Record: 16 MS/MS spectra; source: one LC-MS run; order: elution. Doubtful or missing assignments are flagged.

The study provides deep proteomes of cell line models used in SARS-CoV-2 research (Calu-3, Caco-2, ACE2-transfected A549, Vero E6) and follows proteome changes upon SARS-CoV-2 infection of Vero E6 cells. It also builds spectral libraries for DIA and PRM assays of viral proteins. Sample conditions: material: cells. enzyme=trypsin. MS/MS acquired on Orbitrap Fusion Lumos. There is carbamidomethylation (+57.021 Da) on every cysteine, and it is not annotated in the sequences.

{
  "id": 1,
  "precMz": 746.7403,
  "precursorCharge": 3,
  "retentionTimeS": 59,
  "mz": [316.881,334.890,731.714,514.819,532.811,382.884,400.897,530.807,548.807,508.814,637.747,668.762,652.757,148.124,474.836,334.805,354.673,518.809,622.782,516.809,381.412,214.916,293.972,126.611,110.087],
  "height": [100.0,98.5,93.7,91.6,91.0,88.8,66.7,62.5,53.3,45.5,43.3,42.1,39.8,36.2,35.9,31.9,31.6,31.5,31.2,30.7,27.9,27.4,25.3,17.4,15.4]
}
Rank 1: unassigned
Observed mass: 2237.199 Da

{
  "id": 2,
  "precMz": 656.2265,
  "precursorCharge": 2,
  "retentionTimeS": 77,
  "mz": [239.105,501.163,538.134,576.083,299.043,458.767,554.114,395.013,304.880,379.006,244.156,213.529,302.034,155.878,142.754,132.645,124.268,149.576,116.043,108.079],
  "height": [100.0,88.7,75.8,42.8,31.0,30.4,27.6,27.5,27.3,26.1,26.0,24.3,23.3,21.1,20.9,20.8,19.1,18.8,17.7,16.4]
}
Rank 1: unidentified
Observed mass: 1310.438 Da

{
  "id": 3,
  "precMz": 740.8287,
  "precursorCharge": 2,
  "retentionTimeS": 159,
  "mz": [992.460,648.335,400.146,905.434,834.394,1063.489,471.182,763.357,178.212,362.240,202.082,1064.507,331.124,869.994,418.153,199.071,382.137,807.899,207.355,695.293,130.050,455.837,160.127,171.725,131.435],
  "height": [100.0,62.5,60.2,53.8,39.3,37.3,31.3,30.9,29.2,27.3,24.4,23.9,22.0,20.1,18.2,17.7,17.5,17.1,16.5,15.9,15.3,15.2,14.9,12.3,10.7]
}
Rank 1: unidentified
Observed mass: 1479.643 Da

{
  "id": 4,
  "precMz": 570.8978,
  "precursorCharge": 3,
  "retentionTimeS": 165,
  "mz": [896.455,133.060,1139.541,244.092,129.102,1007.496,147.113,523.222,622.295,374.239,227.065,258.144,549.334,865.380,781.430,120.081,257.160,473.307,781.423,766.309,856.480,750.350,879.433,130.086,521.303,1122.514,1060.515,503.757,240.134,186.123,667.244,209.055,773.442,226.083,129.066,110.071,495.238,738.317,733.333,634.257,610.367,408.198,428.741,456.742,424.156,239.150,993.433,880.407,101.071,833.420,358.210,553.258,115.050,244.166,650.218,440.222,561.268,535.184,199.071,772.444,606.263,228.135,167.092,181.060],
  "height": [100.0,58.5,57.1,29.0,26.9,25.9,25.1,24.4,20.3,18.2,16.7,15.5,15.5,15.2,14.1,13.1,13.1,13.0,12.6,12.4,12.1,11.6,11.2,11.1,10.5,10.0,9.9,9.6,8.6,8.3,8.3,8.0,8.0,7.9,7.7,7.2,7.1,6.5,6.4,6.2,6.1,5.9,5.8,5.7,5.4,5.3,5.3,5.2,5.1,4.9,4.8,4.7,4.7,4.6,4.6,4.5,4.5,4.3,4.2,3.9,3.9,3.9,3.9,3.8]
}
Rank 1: no peptide assigned
Observed mass: 1709.672 Da

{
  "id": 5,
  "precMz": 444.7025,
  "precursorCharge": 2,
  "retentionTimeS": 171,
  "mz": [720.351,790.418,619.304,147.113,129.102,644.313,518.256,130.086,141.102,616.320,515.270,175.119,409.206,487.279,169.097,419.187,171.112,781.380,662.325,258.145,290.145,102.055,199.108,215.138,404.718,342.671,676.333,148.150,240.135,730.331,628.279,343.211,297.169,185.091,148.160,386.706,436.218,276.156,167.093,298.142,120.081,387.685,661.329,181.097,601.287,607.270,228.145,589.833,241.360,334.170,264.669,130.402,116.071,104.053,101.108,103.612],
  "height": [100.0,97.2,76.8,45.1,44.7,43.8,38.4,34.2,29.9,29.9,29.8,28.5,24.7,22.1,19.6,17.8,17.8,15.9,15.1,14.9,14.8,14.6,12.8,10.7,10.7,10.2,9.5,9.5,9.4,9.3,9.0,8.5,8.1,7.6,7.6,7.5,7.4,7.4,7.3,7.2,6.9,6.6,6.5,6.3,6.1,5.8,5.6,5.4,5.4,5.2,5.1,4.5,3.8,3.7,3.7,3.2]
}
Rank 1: no reliable match
Observed mass: 887.390 Da

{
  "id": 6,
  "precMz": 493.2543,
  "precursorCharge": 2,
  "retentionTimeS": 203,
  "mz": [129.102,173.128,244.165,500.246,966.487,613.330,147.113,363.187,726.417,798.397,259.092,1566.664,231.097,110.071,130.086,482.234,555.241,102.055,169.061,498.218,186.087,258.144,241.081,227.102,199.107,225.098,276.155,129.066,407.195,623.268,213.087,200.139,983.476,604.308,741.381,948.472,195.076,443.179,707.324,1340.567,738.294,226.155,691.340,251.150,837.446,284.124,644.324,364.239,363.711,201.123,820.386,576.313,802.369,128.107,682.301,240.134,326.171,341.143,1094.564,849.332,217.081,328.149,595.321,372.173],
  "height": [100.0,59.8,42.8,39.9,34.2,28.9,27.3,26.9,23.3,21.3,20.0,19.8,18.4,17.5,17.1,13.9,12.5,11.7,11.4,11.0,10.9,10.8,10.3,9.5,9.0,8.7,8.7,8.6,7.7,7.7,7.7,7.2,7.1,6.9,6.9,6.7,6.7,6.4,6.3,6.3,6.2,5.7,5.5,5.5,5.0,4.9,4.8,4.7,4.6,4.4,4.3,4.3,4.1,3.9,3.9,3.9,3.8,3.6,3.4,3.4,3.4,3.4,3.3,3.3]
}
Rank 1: unknown
Observed mass: 984.494 Da

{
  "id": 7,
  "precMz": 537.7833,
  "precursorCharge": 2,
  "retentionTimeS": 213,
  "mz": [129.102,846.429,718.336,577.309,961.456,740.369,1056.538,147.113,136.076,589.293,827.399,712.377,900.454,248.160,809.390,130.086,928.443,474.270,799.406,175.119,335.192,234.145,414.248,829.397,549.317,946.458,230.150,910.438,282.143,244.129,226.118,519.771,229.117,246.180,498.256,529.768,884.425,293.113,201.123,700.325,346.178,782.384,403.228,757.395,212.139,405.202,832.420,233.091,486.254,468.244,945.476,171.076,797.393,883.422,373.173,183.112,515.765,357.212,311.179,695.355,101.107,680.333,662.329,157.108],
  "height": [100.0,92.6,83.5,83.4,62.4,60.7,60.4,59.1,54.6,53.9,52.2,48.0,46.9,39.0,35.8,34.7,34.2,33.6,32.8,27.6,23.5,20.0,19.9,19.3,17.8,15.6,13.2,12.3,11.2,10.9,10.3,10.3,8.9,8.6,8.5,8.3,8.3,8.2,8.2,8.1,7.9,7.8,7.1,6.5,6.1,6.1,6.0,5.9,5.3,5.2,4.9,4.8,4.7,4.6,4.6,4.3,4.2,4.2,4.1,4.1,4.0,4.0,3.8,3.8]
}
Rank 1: RSGLYYSTK (confidence 90%)
Monoisotopic mass: 1073.5506 Da; Error: +1.4 ppm; Explained intensity: 53%; Observed mass: 1073.552 Da; Residues the ladder does not order: R1-L4
Annotation: 147.113 -> y1; 248.160 -> y2; 335.192 -> y3; 498.256 -> y4; 414.248 -> b4; 577.309 -> b5; 740.369 -> b6; 827.399 -> b7; 928.443 -> b8; 129.102 -> y1-H2O; 130.086 -> y1-NH3; 230.150 -> y2-H2O; 900.454 -> y8-H2O; 809.390 -> b7-H2O; 405.202 -> b7-H2O++; 910.438 -> b8-H2O; 549.317 -> a5; 712.377 -> a6; 799.406 -> a7; 101.107 -> imm K; 136.076 -> imm Y

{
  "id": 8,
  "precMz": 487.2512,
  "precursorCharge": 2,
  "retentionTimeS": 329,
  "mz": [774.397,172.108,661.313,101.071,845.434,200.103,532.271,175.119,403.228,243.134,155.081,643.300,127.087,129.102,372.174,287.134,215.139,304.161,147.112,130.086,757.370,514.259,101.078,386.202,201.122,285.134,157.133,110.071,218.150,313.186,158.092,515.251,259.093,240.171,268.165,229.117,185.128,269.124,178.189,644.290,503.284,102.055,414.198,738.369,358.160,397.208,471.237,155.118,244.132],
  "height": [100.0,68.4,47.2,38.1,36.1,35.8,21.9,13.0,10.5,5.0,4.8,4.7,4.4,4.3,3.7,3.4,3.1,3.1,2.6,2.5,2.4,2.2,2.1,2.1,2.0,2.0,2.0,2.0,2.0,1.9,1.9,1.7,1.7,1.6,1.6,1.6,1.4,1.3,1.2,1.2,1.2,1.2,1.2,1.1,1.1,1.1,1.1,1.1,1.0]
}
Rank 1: QALEDLER (confidence 90%)
Monoisotopic mass: 972.4876 Da; Error: +0.2 ppm; Explained intensity: 87%; Observed mass: 972.488 Da; Residues the ladder does not order: D5-L6
Annotation: 175.119 -> y1; 304.161 -> y2; 532.271 -> y4; 661.313 -> y5; 774.397 -> y6; 845.434 -> y7; 200.103 -> b2; 313.186 -> b3; 158.092 -> y1-NH3; 287.134 -> y2-NH3; 514.259 -> y4-H2O; 643.300 -> y5-H2O; 644.290 -> y5-NH3; 757.370 -> y6-NH3; 101.071 -> a1; 172.108 -> a2; 157.133 -> int(AL-CO); 185.128 -> int(AL); 201.122 -> int(DL-CO); 215.139 -> int(LE-CO); 229.117 -> int(DL); 243.134 -> int(LE); 358.160 -> int(LED); 102.055 -> imm E

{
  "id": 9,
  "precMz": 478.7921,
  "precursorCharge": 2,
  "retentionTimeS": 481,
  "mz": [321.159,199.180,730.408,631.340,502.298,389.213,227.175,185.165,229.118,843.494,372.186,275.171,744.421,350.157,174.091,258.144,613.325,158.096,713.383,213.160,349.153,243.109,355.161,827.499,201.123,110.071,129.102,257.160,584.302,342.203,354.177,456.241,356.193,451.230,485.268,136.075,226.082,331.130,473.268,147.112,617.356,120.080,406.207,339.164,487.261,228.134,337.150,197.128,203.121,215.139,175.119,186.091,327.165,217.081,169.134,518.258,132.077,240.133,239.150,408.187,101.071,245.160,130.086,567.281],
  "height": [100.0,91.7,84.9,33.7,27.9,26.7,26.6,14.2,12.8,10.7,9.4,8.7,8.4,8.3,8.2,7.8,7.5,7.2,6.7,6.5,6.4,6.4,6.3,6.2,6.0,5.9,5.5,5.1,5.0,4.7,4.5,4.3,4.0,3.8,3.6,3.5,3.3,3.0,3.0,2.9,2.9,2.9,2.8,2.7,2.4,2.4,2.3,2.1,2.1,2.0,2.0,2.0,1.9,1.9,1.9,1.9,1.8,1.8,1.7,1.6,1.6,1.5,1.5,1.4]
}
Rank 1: LVLLENQK (confidence 99%)
Monoisotopic mass: 955.5702 Da; Error: -0.6 ppm; Explained intensity: 23%; Observed mass: 955.570 Da; Residues the ladder does not order: none
Annotation: 147.112 -> y1; 275.171 -> y2; 389.213 -> y3; 518.258 -> y4; 631.340 -> y5; 744.421 -> y6; 843.494 -> y7; 213.160 -> b2; 129.102 -> y1-H2O; 130.086 -> y1-NH3; 257.160 -> y2-H2O; 258.144 -> y2-NH3; 372.186 -> y3-NH3; 613.325 -> y5-H2O; 185.165 -> a2; 101.071 -> imm Q

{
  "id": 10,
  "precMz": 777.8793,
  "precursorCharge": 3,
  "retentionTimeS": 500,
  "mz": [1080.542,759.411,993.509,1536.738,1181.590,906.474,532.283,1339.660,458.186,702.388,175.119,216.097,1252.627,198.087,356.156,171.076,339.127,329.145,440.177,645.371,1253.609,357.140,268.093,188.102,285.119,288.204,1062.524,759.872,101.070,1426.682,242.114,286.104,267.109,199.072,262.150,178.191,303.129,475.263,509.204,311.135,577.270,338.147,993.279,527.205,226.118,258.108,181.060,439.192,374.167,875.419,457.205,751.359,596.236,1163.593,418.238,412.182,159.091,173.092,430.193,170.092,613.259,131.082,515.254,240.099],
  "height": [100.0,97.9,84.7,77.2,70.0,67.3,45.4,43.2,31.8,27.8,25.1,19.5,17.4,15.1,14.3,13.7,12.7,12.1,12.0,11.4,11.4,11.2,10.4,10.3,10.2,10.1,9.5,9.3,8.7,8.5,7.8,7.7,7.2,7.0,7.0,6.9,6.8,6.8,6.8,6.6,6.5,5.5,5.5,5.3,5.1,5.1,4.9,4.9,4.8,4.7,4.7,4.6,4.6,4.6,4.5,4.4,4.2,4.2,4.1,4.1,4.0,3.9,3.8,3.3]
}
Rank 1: not identified
Observed mass: 2330.616 Da

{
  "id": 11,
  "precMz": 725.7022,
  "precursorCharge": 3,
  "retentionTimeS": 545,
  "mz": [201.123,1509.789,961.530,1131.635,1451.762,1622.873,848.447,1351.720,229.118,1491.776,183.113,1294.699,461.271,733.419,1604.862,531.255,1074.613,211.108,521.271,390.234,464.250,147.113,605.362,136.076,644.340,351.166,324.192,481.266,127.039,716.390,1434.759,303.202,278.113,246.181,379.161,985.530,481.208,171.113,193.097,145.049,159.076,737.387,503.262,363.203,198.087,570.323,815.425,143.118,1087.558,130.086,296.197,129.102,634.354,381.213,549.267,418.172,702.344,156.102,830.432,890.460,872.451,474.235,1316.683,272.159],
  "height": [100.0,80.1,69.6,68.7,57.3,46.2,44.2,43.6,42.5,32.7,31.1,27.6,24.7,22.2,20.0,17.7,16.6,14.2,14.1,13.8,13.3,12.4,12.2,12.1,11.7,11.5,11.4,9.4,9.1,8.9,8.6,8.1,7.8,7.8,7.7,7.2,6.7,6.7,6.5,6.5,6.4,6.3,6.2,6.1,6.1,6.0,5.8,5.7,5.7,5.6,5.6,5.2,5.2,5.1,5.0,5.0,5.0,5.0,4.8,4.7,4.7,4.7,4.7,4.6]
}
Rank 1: unknown
Observed mass: 2174.085 Da

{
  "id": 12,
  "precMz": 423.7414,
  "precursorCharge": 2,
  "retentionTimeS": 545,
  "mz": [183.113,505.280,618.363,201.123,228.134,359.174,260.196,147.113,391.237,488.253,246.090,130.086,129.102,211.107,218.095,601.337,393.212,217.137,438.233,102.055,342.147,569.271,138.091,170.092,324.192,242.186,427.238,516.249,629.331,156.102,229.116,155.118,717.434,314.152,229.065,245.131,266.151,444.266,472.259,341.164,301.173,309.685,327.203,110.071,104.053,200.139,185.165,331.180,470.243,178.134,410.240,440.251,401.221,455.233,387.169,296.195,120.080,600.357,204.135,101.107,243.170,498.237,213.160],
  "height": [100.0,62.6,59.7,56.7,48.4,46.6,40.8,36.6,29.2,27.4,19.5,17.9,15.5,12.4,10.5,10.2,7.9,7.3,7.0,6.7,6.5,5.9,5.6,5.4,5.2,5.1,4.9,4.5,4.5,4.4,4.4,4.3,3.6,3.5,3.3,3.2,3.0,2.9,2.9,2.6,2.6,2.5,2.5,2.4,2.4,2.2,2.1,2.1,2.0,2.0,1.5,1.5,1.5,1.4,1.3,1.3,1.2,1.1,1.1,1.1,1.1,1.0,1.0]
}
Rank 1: EVLNMLK (confidence 95%)
Monoisotopic mass: 845.4681 Da; Error: +0.2 ppm; Explained intensity: 75%; Observed mass: 845.468 Da; Residues the ladder does not order: none
Annotation: 147.113 -> y1; 260.196 -> y2; 391.237 -> y3; 505.280 -> y4; 618.363 -> y5; 309.685 -> y5++; 717.434 -> y6; 229.116 -> b2; 129.102 -> y1-H2O; 130.086 -> y1-NH3; 242.186 -> y2-H2O; 243.170 -> y2-NH3; 488.253 -> y4-NH3; 601.337 -> y5-NH3; 301.173 -> y5-NH3++; 211.107 -> b2-H2O; 324.192 -> b3-H2O; 438.233 -> b4-H2O; 569.271 -> b5-H2O; 102.055 -> a1; 201.123 -> a2; 185.165 -> int(VL-CO); 200.139 -> int(LN-CO); 213.160 -> int(VL); 217.137 -> int(ML-CO); 218.095 -> int(NM-CO); 228.134 -> int(LN); 245.131 -> int(ML); 246.090 -> int(NM); 327.203 -> int(VLN); 359.174 -> int(LNM); 472.259 -> int(LNML); 101.107 -> imm K; 104.053 -> imm M

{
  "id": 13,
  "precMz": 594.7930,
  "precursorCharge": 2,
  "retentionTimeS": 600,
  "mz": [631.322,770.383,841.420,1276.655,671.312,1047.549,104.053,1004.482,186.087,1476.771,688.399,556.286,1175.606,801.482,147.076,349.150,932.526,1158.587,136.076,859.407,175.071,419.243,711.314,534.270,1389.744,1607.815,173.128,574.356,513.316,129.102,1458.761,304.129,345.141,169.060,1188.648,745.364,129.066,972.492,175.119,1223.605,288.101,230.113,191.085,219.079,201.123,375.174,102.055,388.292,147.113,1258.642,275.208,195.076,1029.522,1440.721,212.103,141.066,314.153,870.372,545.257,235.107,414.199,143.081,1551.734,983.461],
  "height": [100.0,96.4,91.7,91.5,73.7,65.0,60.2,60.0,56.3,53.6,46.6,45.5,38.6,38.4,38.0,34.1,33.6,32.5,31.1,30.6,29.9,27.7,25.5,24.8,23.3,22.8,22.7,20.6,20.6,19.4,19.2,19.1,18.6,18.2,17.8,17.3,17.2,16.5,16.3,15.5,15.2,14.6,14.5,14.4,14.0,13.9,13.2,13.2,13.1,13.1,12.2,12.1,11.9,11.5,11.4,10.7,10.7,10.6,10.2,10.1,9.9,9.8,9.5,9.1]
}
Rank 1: unidentified
Observed mass: 1187.571 Da

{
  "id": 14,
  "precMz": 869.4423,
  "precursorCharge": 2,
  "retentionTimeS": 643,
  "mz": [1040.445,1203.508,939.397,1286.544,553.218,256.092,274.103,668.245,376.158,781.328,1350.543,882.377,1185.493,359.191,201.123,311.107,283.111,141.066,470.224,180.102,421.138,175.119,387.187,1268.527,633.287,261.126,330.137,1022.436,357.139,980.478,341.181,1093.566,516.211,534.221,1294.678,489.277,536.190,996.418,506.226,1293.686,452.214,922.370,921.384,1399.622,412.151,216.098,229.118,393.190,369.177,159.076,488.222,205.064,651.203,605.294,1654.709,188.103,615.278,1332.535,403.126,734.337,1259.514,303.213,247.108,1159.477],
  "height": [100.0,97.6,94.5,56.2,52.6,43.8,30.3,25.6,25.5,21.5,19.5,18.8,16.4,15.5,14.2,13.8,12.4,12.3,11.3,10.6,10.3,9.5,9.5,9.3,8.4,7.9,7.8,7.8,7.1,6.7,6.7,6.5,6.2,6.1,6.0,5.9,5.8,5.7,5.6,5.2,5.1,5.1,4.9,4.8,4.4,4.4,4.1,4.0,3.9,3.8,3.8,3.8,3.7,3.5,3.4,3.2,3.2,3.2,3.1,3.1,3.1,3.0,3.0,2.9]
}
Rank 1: no reliable match
Observed mass: 1736.870 Da

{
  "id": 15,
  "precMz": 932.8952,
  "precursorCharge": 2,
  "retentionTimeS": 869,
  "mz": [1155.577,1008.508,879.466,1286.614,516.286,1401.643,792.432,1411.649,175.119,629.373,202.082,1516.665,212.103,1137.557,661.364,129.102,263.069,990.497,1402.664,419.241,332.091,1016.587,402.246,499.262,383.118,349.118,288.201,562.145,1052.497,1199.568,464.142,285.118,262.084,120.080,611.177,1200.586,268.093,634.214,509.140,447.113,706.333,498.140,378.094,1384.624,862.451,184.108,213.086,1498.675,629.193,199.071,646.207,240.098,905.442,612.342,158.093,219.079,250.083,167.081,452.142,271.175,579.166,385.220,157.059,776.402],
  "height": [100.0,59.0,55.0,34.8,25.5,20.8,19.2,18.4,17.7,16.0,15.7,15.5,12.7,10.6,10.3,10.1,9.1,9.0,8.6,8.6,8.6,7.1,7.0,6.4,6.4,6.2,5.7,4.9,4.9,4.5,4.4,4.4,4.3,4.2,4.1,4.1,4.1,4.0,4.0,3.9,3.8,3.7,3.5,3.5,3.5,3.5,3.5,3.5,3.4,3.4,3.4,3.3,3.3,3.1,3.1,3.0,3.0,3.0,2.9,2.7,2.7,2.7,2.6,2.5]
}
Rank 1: unidentified
Observed mass: 1863.776 Da

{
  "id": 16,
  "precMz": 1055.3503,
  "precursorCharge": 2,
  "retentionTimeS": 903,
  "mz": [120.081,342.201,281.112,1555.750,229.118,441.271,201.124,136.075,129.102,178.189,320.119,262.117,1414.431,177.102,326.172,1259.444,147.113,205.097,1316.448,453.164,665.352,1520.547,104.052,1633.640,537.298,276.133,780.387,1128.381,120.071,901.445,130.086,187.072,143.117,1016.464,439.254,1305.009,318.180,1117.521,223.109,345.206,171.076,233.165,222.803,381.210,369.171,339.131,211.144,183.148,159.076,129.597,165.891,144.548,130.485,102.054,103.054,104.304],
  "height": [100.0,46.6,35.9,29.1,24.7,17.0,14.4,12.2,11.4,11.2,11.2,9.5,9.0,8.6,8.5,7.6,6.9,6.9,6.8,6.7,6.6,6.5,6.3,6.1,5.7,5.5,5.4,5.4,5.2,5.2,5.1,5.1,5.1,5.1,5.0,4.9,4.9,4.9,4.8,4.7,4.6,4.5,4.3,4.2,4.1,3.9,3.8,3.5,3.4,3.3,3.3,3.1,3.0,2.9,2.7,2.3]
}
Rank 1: unknown
Observed mass: 2108.686 Da